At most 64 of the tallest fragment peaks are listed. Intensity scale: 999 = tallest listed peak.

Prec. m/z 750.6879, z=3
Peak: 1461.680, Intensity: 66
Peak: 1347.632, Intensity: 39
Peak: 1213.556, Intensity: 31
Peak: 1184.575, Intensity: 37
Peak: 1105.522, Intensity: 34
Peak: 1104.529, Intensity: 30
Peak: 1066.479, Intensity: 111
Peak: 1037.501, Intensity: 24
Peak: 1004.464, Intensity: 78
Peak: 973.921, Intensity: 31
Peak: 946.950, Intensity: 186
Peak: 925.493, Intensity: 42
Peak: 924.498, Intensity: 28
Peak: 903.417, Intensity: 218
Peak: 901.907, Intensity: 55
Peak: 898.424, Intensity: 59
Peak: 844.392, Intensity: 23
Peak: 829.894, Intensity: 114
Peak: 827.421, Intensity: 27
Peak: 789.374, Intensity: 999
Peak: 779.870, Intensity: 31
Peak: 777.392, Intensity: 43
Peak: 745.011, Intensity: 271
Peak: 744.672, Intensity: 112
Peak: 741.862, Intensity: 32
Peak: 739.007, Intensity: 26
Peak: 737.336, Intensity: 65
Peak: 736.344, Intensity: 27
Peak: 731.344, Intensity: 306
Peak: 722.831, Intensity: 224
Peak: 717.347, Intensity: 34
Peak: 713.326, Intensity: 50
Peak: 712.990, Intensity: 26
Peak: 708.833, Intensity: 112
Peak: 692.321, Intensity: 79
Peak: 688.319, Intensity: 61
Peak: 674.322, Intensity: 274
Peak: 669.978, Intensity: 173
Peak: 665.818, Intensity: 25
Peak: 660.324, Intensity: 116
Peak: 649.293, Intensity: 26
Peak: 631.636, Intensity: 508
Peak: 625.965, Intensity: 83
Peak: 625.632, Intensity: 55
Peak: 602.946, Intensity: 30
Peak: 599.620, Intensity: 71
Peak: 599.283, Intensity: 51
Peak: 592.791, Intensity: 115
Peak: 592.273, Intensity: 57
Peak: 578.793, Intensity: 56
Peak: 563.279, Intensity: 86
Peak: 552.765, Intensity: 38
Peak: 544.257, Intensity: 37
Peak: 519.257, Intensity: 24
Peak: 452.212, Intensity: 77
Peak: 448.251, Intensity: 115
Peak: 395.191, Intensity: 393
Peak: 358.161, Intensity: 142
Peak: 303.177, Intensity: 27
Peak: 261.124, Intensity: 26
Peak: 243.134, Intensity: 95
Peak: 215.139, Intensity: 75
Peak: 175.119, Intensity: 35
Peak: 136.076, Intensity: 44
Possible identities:
  LEDPHGKPYFYNPEDSSVR, probability 99%
Formula: C101H144N26O33; Calculated mass: 2249.0389 Da; Explained intensity: 82%; Bonds covered: 15 of 18; Observed mass: 2249.042 Da
Peak assignments: y1 at 175.12 | y4 at 448.25 | y5 at 563.28 | y6 at 692.32 | y7 at 789.37 | y7++ at 395.19 | y8 at 903.42 | y8++ at 452.21 | y9 at 1066.48 | y10 at 1213.56 | y12++ at 737.34 | y14++ at 829.89 | y15++ at 898.42 | y16++ at 946.95 | y16+++ at 631.64 | y17++ at 1004.46 | y17+++ at 669.98 | y18+++ at 712.99 | b2 at 243.13 | b3 at 358.16 | b5 at 592.27 | b6 at 649.29 | b7 at 777.39 | b9 at 1037.50 | b9++ at 519.26 | b10 at 1184.58 | b10++ at 592.79 | b11 at 1347.63 | b11++ at 674.32 | b12 at 1461.68 | b12++ at 731.34 | b13++ at 779.87 | b14++ at 844.39 | b15++ at 901.91 | b12-NH3++ at 722.83 | a2 at 215.14 | precursor-NH3+++ at 745.01 | internal PY at 261.12 | Y immonium at 136.08 | y18+++ iso1 at 713.33

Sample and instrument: The sample: run type: standard. Fragment ions were generated by HCD. Source: synthetic peptides.